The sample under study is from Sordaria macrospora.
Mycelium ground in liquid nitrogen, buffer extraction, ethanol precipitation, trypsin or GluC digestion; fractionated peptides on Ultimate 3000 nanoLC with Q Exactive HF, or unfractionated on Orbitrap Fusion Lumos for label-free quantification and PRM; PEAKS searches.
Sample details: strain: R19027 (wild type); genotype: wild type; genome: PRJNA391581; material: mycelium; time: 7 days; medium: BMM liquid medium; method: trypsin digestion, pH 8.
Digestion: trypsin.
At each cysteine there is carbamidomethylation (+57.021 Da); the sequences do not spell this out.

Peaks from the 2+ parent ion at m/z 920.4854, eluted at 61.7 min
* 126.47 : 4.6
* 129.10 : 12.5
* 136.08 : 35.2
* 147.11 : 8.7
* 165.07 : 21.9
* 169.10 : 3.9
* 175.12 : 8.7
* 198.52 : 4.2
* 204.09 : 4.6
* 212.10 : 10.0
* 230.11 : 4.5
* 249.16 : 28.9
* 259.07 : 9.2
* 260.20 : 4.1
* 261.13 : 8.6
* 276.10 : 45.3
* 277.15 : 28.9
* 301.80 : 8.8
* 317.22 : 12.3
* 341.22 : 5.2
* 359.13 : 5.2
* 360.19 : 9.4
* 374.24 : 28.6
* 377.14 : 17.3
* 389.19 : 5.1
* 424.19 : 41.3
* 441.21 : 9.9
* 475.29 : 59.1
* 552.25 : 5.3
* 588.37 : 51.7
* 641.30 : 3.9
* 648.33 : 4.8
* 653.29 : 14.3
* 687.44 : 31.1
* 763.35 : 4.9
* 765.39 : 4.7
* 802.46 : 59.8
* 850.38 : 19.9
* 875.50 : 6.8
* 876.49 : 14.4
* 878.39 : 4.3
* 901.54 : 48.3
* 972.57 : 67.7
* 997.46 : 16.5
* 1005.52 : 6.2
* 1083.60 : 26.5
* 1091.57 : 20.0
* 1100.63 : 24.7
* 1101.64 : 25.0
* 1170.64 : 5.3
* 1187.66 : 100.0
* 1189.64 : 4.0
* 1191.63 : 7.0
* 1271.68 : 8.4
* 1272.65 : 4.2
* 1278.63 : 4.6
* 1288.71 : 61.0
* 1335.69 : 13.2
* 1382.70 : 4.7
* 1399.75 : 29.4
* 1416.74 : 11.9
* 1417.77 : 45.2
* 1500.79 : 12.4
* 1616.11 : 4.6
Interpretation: YLM[+15.9949]QTSQAVDVITGGIK
Assignment confidence: 0.90
Mods: oxidation on M3 | Formula: C80H134N20O27S | Precursor error: +6.2 ppm | Share of listed intensity explained: 75% | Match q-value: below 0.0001 | Protein: Peptidase M20 dimerisation domain-containing protein (SMACR_08404, A0A8S8ZI54) | Residues: 400-416 | Taxon: Sordaria macrospora
Ion assignments: 147.11 -> y(1), 260.20 -> y(2), 317.22 -> y(3), 374.24 -> y(4), 475.29 -> y(5), 588.37 -> y(6), 687.44 -> y(7), 802.46 -> y(8), 901.54 -> y(9), 972.57 -> y(10), 1100.63 -> y(11), 1187.66 -> y(12), 1288.71 -> y(13), 277.15 -> b(2), 424.19 -> b(3), 552.25 -> b(4), 653.29 -> b(5), 129.10 -> y(1)-H2O, 1083.60 -> y(11)-NH3, 1170.64 -> y(12)-NH3, 1271.68 -> y(13)-NH3, 1399.75 -> y(14)-NH3, 360.19 -> b(3)-CH4SO, 850.38 -> b(7)-H2O, 249.16 -> a(2), 212.10 -> internal-QT-H2O, 230.11 -> internal-QT, 261.13 -> internal-LM[+15.9949], 276.10 -> internal-M[+15.9949]Q, 389.19 -> internal-LM[+15.9949]Q, 136.08 -> imm Y, 1101.64 -> y(11) M+1